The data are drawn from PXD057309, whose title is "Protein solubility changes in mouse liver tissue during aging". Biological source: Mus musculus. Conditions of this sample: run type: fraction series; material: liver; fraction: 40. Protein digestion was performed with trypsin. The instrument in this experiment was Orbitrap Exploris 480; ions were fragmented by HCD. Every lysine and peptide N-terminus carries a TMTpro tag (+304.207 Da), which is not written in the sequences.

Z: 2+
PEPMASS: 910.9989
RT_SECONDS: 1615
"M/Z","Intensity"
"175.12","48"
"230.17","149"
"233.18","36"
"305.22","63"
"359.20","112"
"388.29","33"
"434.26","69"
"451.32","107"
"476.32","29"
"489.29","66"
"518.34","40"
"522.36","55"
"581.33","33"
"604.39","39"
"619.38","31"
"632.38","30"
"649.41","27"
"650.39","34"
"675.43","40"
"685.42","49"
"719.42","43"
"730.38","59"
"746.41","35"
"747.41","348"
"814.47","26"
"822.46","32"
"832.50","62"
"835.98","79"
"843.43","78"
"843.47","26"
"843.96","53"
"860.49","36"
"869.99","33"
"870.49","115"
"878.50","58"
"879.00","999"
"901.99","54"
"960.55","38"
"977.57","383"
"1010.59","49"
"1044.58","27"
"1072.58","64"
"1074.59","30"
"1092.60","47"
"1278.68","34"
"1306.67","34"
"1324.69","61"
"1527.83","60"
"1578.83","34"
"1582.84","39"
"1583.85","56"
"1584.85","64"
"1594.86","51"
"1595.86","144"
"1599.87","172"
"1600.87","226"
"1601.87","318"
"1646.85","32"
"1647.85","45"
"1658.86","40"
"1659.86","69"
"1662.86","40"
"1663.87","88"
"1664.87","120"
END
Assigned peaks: 451.32 is y1 +K, 522.36 is y2 +A, 685.42 is y3 +Y, 814.47 is y4 +E, 1074.59 is y6 +LM[Oxidation], 730.38 is y9²⁺ +RND, 518.34 is b2 +GR, 632.38 is b3 +N, 747.41 is b4 +D, 860.49 is b5 +L, 1010.59 is y6-CH4SO, 843.47 is b5-NH3, 1072.58 is b7-CH4SO, 1306.67 is b9-CH4SO, 604.39 is a3, 719.42 is a4, 832.50 is a5, 879.00 is precursor-CH4SO²⁺, 901.99 is precursor-H2O²⁺, 305.22 is whole tag
Ranking:
- GRNDLM[Oxidation]EYAK (prob. 0.99)
Molecular formula: C66[13C]14H131N17[15N]4O24S
Share of listed intensity explained: 40%
Order not shown by the fragments: none